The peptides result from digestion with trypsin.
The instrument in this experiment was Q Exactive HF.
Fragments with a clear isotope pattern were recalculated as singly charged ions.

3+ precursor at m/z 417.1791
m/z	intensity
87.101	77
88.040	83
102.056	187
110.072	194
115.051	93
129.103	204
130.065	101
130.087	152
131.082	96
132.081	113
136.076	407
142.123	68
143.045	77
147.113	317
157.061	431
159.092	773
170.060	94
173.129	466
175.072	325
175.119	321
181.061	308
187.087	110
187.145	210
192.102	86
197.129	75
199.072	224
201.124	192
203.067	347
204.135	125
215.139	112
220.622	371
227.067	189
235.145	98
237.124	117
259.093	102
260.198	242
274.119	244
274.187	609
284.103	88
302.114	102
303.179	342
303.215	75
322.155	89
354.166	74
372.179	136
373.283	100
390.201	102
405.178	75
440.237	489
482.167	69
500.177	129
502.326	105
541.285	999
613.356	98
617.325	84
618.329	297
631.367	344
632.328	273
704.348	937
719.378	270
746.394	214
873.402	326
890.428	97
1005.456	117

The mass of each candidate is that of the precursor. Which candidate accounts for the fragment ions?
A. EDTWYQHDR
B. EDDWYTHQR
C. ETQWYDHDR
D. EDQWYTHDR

Option B: EDDWYTHQR. Matches among the b and y ions: 2 for A, 8 for B, 1 for C and 2 for D.

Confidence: 99%
Explained peaks:
imm D: 88.040
a1: 102.056
imm H: 110.072
imm Y: 136.076
imm W: 159.092
y1: 175.119
y3++: 220.622
b2-H2O: 227.067
int DW-CO: 274.119
int DW: 302.114
y2: 303.179
y3: 440.237
y4: 541.285
y5: 704.348
y6-NH3: 873.402
y6: 890.428
y7: 1005.456